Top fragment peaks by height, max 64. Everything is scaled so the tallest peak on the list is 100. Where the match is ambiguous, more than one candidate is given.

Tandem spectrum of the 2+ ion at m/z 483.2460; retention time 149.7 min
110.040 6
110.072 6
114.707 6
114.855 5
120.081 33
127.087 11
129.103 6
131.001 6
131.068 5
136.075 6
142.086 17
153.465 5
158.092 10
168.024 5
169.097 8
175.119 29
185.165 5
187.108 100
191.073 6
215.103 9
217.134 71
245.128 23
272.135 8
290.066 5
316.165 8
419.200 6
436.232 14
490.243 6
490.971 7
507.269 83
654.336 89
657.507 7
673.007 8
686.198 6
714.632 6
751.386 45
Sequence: DVPFAFNR
Est. probability: 0.99
Could also be: none
Elemental formula: C45H64N12O12 | Mass error: +0.8 ppm | Explained intensity: 79% | Backbone bonds with an ion: 5 of 7 | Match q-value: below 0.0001 | Protein's organism: Bordetella bronchiseptica | Observed mass: 964.477 Da
Fragment ions: 120.081 immonium F, 158.092 y1-NH3, 175.119 y1, 187.108 a2, 215.103 b2, 217.134 internal PF-CO, 245.128 internal PF, 272.135 y2-NH3, 316.165 internal PFA, 419.200 y3-NH3, 436.232 y3, 490.243 y4-NH3, 507.269 y4, 654.336 y5, 751.386 y6

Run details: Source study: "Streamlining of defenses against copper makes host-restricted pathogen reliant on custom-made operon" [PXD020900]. The sample comes from Bordetella bronchiseptica. Conditions of this sample: material: cells; medium: Stainer-Scholte medium. The peptides come from proteins digested with trypsin. What were the spectra measured on? Q Exactive.